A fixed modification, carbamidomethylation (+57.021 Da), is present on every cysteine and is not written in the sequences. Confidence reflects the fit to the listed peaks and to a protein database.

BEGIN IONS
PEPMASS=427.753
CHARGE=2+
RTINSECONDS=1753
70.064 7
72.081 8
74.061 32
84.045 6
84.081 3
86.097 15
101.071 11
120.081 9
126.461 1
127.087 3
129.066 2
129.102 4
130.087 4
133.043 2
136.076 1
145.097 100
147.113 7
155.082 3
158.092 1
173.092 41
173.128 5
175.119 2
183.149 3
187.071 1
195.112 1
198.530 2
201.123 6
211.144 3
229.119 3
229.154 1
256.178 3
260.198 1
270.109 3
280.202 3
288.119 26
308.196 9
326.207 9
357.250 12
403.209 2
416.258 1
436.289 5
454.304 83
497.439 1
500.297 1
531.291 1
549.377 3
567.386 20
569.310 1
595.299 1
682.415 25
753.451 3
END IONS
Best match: TADLPPIK, high, 99%
Calculated mass: 853.4909 Da | Explained intensity: 84% | Cleavages seen: 7 of 7 | Protein's organism: Sordaria macrospora | Measured neutral mass: 853.491 Da | Order not shown by the fragments: none
Labelled peaks: 147.11 (y1); 260.20 (y2); 357.25 (y3); 454.30 (y4); 567.39 (y5); 682.42 (y6); 753.45 (y7); 173.09 (b2); 288.12 (b3); 129.10 (y1-H2O); 130.09 (y1-NH3); 436.29 (y4-H2O); 155.08 (b2-H2O); 270.11 (b3-H2O); 74.06 (a1); 145.10 (a2); 183.15 (LP-CO internal); 187.07 (AD internal); 195.11 (PP internal); 201.12 (DL-CO internal); 211.14 (LP internal); 229.12 (DL internal); 308.20 (LPP internal); 70.06 (immonium P); 84.08 (immonium K-NH3); 86.10 (immonium L/I)

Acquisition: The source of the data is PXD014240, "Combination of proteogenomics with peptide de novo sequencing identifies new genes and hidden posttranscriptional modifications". The sample analysed here came from Sordaria macrospora. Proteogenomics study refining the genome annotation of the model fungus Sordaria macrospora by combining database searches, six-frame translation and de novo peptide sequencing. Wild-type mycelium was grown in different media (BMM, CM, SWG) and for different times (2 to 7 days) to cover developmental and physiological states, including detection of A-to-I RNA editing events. Sample details: strain: R19027 (wild type); genotype: wild type; genome: PRJNA391581; material: mycelium; time: 7 days; medium: BMM liquid medium; method: trypsin digestion, pH 8. Enzyme used for proteolysis: trypsin.